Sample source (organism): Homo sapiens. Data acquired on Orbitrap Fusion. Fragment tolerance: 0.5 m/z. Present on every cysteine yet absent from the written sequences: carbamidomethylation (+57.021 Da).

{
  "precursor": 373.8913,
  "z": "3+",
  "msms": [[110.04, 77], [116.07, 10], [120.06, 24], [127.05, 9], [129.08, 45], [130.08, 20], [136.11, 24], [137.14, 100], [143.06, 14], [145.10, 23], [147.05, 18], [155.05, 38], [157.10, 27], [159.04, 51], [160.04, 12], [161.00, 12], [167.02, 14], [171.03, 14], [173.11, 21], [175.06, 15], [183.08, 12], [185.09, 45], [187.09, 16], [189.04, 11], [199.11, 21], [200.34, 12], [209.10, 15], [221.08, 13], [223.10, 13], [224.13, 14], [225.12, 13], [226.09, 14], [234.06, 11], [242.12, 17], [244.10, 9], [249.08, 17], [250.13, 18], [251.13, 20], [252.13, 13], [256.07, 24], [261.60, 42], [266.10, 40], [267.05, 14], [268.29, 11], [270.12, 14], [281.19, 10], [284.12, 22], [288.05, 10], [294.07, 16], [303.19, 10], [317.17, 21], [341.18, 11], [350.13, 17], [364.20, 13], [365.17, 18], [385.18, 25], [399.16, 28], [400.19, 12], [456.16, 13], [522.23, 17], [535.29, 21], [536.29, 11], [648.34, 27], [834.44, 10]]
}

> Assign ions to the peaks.
y1 155.05, y2 284.12, y3 399.16, y4 535.29, y5 648.34, y7 834.44, b2 185.09, y1-H2O 137.14, y2-H2O 266.10, a2 157.10

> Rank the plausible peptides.
- LATSVLK[Label:13C(6)15N(2)]DEK[Label:13C(6)15N(2)] (confidence 99%)

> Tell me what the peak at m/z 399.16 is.
The ion at m/z 399.16 is y3, corresponding to the last 3 residues (DEK), charge 1+.

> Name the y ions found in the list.
y1, y2, y3, y4, y5 and y7.

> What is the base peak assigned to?
Assignment for m/z 137.14: y1-H2O, i.e. the last residue (K), charge 1+ after loss of water.

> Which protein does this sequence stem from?
RNA polymerase-associated protein CTR9 homolog (CTR9, Q6PD62), residues 764 to 773.